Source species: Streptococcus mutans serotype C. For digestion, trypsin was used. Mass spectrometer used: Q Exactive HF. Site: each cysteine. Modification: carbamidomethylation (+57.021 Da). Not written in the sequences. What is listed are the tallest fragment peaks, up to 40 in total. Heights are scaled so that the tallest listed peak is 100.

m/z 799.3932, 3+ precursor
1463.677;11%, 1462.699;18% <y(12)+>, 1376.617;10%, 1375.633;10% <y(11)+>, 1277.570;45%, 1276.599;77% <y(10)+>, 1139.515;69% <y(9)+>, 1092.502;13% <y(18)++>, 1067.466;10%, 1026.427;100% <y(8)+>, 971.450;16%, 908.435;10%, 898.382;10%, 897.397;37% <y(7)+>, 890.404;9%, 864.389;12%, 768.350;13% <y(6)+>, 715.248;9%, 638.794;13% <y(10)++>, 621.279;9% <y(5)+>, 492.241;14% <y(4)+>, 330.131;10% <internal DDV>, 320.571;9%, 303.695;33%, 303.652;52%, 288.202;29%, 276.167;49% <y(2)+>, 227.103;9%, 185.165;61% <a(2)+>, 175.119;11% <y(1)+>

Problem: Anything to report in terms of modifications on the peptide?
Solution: No, nothing to report.

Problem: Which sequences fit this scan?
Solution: LVKDDVYTSVHLEEFESETR - confident, 99%

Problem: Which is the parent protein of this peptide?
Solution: DNA-directed RNA polymerase subunit beta (rpoB, Q8DS46), residues 777 to 796.

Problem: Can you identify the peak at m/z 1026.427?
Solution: The signal at m/z 1026.427 is annotated y(8)+: the last 8 residues (EEFESETR), charge 1+.